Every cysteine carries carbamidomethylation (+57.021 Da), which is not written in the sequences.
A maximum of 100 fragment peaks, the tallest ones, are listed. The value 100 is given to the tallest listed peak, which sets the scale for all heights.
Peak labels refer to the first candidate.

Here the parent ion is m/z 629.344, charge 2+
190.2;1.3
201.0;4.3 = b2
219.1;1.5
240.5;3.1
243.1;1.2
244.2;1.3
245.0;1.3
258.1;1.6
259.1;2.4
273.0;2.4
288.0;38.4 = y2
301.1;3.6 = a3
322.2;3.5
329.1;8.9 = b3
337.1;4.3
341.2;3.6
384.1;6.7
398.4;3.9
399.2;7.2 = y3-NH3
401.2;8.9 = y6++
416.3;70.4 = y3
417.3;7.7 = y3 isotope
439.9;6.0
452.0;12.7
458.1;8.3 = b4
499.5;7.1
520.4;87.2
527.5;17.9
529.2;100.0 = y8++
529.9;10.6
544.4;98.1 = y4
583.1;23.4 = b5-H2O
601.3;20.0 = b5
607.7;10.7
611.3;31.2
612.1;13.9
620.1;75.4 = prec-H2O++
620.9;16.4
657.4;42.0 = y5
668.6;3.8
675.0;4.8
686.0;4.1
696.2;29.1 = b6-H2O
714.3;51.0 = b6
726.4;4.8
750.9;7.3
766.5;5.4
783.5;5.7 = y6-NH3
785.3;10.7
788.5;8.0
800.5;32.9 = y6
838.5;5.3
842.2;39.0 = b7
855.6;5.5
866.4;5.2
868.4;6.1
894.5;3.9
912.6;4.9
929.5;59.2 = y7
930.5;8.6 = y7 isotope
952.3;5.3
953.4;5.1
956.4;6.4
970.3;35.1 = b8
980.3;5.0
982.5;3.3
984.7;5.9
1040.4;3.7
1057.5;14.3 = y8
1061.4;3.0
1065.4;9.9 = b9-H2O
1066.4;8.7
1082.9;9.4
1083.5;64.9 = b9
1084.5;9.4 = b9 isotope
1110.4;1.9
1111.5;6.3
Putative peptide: SIQEE(+14.02)LQQLR
Certainty: very likely, 90%
Modifications: methylation on E5
Explained intensity: 69%
Protein's organism: Homo sapiens
Order not shown by the fragments: S1-I2

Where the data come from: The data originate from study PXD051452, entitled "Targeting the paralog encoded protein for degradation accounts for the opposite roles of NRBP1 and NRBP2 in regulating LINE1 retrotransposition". organism=Homo sapiens. The protease here was trypsin. Fragments were measured at unit resolution, so match them within 0.5 m/z.